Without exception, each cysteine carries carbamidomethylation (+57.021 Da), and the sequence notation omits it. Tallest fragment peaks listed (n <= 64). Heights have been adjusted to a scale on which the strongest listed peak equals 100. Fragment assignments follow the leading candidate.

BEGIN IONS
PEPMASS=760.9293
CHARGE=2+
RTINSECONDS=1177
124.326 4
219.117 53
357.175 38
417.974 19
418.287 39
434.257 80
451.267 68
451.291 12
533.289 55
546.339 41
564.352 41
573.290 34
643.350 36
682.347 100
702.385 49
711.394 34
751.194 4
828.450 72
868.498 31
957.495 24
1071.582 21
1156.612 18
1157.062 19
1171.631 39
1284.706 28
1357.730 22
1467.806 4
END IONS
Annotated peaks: 828.450 y9, 451.267 b4, 702.385 y14-H2O 2+, 564.352 b5, 546.339 b5-H2O, 1171.631 y12, 643.350 y7-NH3, 711.394 y14 2+, 1284.706 y13, 957.495 y10, 1357.730 b14-NH3
Potential peptides: {"VHLTLEPAKGGAAEK": "fairly high"}
Mods: none
Precursor error: +5.4 ppm
From protein: Dihydrolipoyl dehydrogenase (CHLRE_18g749847v5, A8J1T4)
Position in protein: 282-296
Neutral mass: 1519.844 Da

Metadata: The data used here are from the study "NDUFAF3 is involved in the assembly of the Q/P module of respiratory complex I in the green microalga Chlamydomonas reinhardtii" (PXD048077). Species sampled: Chlamydomonas reinhardtii. Conditions of this sample: material: purified mitochondria; extract: immunoprecipitation eluate. The sample was digested using trypsin. The instrument in this experiment was Q Exactive.